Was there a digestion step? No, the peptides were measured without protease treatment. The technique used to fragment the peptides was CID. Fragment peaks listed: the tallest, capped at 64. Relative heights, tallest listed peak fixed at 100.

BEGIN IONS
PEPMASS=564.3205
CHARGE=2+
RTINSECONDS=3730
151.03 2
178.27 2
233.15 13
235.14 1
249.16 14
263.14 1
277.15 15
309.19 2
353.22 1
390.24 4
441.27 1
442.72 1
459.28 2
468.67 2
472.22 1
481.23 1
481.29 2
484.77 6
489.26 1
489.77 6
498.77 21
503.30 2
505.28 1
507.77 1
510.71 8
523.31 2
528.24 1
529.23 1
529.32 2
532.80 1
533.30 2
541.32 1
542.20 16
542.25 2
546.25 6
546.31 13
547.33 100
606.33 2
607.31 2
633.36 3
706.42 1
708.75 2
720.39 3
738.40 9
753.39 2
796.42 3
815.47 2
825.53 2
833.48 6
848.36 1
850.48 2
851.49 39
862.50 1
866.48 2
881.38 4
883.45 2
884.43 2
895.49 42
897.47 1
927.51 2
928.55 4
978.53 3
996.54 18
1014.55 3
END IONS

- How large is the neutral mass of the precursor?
  M = (m/z − 1.00728) × 2 = 1126.626 Da.

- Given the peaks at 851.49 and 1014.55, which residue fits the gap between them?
  Measured gap 163.06 versus residue mass 163.06: a match to tyrosine (Y).

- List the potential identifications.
  IYIKDYVTL (0.99)

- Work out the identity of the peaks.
  * 233.15 = y2
* 235.14 = int(YV-CO)
* 249.16 = a2
* 263.14 = int(YV)
* 277.15 = b2
* 390.24 = b3
* 489.77 = b8-H2O++
* 498.77 = b8++
* 507.77 = y8++
* 633.36 = b5
* 720.39 = y6-H2O
* 738.40 = y6
* 796.42 = b6
* 833.48 = y7-H2O
* 851.49 = y7
* 895.49 = b7
* 978.53 = b8-H2O
* 996.54 = b8
* 1014.55 = y8